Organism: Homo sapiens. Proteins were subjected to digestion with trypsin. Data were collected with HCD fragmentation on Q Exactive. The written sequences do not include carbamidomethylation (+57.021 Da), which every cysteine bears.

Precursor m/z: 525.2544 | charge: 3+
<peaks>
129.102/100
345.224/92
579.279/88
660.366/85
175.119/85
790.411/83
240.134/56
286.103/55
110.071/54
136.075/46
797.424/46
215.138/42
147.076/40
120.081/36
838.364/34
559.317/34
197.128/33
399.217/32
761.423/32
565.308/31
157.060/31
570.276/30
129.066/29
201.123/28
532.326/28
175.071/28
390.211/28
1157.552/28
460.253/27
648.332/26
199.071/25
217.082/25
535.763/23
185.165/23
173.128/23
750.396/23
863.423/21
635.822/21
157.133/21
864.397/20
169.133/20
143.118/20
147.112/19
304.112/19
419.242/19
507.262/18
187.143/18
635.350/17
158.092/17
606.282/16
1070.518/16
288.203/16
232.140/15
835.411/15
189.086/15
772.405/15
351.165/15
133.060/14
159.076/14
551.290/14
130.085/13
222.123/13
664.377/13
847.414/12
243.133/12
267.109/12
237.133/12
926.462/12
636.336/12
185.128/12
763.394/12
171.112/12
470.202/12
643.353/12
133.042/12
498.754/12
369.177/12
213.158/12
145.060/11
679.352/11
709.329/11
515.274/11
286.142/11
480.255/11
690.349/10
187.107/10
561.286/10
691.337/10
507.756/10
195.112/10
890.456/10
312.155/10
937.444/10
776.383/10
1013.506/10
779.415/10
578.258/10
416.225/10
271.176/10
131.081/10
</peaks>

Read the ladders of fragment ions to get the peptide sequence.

Precursor: m/z 525.2544; charge: 3+; neutral mass: 1572.741 Da.

y series read C-terminus first; origin at water plus a proton (19.018):
y1 175.119: +156.101 = R
y2 288.203: +113.084 = L/I
y3 345.224: +57.021 = G
y4 460.253: +115.029 = D
y5 559.317: +99.064 = V
y6 660.366: +101.049 = T
y7 797.424: +137.058 = H
y8 926.462: +129.038 = E
y9 1013.506: +87.044 = S
y10 1070.518: +57.012 = G
y11 1157.552: +87.034 = S
From the end of the y ladder to the whole peptide (MH+): 416.20 = a gap, not read here

b series, read from the N-terminus, beginning at a proton (1.007):
b2 175.071: +174.064 = perhaps S + S
b3 304.112: +129.041 = E

From b 304.112, y 1157.552 and the neutral mass: 113.09 = L/I

What the steps support is [174.064 Da]ELSGSEHTVDGLR; they leave the rest open. L stands for leucine or isoleucine, which have the same mass.

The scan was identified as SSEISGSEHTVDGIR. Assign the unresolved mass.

174.064: SS, 174.064 by calculation
The peptide's calculated mass is 1572.738 Da.

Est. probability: 99%
Labelled peaks:
immonium H	110.071
internal-GI-CO	143.118
internal-SG	145.060
a2+	147.076
b2-H2O+	157.060
y1-NH3+	158.092
internal-GI	171.112
internal-IS-CO	173.128
b2+	175.071
y1+	175.119
internal-SE-CO	189.086
internal-SE-H2O	199.071
internal-IS	201.123
internal-EI-CO	215.138
internal-SE	217.082
internal-EI	243.133
internal-EH	267.109
y2-NH3+	271.176
b3-H2O+	286.103
internal-DGI	286.142
y2+	288.203
b3+	304.112
y3+	345.224
y7-H2O++	390.211
y7++	399.217
y4+	460.253
y10++	535.763
y5+	559.317
y11-H2O++	570.276
y11++	579.279
y12++	635.822
y6+	660.366
y13-H2O++	691.337
y7-H2O+	779.415
y7+	797.424
y8+	926.462
y9+	1013.506
y10+	1070.518
y11+	1157.552